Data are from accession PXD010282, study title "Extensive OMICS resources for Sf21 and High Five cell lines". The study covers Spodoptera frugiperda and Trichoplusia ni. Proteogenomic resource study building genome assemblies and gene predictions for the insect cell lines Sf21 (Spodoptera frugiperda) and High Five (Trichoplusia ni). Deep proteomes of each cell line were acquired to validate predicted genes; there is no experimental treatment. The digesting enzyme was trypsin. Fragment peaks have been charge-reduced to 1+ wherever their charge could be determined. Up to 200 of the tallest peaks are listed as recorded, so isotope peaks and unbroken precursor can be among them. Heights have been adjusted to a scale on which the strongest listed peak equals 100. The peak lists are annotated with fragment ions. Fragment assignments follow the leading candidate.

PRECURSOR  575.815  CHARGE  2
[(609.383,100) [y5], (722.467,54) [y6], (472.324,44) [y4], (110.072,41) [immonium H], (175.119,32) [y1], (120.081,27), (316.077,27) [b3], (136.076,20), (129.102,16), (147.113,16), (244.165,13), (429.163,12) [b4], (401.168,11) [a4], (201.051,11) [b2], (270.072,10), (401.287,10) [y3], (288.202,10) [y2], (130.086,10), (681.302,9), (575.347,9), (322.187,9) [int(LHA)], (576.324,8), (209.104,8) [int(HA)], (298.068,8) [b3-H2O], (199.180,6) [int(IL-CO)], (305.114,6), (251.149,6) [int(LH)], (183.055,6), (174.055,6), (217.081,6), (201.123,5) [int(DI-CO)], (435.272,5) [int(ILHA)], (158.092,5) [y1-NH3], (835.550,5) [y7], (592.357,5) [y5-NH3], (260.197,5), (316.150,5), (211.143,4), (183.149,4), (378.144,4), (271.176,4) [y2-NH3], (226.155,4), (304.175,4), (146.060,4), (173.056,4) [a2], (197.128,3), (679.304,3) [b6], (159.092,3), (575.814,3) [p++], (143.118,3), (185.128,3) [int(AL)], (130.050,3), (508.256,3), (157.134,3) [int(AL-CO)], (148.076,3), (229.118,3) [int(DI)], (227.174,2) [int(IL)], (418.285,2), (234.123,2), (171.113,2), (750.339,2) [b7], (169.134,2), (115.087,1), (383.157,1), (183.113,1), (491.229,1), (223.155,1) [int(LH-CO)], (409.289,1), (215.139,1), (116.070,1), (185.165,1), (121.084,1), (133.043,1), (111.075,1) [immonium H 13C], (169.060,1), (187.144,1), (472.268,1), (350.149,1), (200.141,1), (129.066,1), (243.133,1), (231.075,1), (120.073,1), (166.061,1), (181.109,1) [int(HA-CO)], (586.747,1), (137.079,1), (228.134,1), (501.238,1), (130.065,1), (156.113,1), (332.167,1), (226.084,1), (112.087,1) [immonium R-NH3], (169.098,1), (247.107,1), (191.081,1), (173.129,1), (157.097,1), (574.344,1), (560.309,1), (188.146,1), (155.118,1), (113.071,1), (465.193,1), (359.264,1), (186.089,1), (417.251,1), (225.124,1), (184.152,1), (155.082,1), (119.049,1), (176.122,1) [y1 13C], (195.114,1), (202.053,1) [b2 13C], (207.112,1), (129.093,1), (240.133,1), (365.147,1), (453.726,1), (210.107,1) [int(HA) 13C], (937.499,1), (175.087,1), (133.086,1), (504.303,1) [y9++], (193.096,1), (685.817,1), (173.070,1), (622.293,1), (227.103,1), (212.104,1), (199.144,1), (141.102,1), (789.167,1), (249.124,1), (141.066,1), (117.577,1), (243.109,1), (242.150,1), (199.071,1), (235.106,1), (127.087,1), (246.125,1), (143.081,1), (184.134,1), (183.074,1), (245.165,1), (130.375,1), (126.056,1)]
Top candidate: [Formyl]-DGDILHALLR - 80%
Neutral mass: 1149.615 Da